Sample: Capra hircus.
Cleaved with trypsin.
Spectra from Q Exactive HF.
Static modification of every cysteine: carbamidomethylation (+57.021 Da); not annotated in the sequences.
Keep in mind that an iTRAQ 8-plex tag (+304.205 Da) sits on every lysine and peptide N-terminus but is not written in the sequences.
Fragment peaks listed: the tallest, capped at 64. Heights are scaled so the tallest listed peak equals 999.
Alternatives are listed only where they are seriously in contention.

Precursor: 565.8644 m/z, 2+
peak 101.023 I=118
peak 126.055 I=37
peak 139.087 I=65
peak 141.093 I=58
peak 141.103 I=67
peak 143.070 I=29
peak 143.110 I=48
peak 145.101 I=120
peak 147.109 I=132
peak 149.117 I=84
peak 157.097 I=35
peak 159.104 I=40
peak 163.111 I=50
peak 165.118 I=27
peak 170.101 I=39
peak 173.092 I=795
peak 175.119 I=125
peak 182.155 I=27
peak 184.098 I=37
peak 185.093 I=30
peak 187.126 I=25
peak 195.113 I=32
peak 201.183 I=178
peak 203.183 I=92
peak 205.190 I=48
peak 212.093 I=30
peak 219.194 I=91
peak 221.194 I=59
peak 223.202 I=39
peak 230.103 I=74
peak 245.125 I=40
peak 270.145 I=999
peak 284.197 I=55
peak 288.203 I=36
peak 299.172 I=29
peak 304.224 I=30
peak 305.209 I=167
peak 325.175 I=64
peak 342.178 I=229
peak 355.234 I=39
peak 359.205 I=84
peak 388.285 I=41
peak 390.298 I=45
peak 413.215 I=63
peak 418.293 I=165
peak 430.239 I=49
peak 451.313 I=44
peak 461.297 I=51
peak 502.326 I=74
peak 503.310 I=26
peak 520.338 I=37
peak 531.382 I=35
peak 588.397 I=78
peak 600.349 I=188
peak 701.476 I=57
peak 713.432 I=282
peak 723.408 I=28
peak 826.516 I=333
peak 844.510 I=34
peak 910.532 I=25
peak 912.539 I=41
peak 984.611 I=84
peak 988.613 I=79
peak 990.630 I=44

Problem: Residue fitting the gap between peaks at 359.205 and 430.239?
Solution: Taking the difference yields 71.034, in agreement with alanine (A), residue mass 71.037.

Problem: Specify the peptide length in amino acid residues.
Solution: Length: 8 residues.

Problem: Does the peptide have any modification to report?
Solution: None to report.

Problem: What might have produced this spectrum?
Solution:
  ILGLAPSR 99%

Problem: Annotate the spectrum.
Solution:
175.119,y1
245.125,y2-NH3
284.197,LGL internal
342.178,y3-NH3
355.234,LGLA internal
359.205,y3
390.298,a1
413.215,y4-NH3
418.293,b1
430.239,y4
531.382,b2
588.397,b3
600.349,y6
713.432,y7

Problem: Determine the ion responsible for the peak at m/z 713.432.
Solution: The annotation at m/z 713.432 is y7, which stands for the last 7 residues (LGLAPSR), charge 1+.

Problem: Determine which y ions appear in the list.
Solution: y1, y3, y4, y6 and y7.

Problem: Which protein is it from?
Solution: Calcium load-activated calcium channel (TMCO1, A0A452G7G7), residues 161 to 168; it is shared, with other genes numbering 1.

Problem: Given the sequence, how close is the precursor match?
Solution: The calculated m/z is 565.8636, so the error is +1.5 ppm.